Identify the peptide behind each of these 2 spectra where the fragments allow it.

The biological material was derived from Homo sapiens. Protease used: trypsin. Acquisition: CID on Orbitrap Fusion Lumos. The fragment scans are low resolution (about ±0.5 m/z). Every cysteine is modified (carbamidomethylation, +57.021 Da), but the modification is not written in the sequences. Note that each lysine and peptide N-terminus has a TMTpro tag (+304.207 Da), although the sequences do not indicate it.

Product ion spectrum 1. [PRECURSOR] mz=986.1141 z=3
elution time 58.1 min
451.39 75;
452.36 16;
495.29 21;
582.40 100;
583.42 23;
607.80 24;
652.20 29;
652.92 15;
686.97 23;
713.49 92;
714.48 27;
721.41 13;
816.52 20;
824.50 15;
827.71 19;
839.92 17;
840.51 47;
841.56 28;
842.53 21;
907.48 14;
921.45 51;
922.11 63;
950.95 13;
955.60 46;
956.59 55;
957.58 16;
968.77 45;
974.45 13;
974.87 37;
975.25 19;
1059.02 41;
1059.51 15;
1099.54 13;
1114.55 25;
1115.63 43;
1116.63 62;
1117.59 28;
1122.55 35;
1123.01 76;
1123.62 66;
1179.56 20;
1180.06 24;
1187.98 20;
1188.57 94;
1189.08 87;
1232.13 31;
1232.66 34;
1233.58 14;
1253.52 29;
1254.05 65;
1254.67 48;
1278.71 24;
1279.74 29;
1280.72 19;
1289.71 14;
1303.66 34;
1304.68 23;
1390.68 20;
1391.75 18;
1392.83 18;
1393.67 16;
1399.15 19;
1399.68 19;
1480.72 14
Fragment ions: none
Proposed peptide: unknown

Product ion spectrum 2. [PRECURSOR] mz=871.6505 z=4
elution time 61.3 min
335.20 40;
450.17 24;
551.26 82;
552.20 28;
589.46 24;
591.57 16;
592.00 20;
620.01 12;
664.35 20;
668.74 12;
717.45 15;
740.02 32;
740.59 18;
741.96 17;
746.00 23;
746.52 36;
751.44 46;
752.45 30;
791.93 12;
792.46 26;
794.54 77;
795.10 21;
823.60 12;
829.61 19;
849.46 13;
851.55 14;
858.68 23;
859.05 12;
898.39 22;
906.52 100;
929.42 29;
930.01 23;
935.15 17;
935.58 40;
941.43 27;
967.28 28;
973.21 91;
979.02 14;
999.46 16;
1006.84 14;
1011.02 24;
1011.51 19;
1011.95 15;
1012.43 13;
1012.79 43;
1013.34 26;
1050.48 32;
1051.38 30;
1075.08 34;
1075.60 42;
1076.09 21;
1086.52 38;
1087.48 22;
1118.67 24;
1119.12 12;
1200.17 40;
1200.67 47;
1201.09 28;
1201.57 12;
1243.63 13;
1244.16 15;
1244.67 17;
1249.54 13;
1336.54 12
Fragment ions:
335.20	y(2) +CR
450.17	y(3) +D
551.26	y(4) +T
664.35	y(5) +I
751.44	y(6) +S
898.39	y(7) +M[Oxidation]
999.46	y(8) +T
1086.52	y(9) +S
1249.54	y(10) +Y
1336.54	y(11) +S
589.46	b(3) +NVA
591.57	b(5)++ +CK
791.93	b(9)++
552.20	y(4) 13C
1087.48	y(9) 13C
Proposed peptide: NVACKN[Deamidated]GQTNCYQSYSTM[Oxidation]SITDCR
Certainty: 75%
Not ruled out: NVACKNGQTN[Deamidated]CYQSYSTM[Oxidation]SITDCR (10%); N[Deamidated]VACKNGQTNCYQSYSTM[Oxidation]SITDCR (5%)